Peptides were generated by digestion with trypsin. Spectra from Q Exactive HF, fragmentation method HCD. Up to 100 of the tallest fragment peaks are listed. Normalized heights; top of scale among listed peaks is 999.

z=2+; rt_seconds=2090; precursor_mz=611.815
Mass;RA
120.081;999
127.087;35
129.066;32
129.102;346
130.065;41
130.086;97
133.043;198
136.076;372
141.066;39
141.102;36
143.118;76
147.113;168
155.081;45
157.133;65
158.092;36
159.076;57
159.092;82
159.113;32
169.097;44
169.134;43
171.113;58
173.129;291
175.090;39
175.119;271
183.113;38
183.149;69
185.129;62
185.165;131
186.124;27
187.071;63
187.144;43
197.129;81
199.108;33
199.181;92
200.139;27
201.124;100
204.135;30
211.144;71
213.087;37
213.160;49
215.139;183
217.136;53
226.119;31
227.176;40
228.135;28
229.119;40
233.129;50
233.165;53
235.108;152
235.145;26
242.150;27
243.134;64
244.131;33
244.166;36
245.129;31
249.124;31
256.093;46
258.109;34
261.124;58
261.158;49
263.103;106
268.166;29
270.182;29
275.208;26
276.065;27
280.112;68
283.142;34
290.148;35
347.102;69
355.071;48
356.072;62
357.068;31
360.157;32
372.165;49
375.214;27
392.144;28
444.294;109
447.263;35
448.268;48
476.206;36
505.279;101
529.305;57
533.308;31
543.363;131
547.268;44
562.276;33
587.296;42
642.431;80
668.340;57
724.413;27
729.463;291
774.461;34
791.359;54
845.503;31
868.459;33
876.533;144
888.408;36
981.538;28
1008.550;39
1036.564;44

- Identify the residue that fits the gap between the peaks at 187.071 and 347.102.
  Delta = 160.031; match: cysteine (C) with carbamidomethylation (residue mass 160.031).

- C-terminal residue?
  That is arginine (R).

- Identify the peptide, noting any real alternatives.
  {"ADC[+57.0215]FSVVGLVR": "very high"}

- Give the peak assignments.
  175.119 y1 | 444.294 y4 | 543.363 y5 | 642.431 y6 | 729.463 y7 | 876.533 y8 | 1036.564 y9 | 187.071 b2 | 347.102 b3 | 158.092 y1-17 | 159.076 a2 | 270.182 internal VGL | 120.081 immonium F | 133.043 immonium C(cam)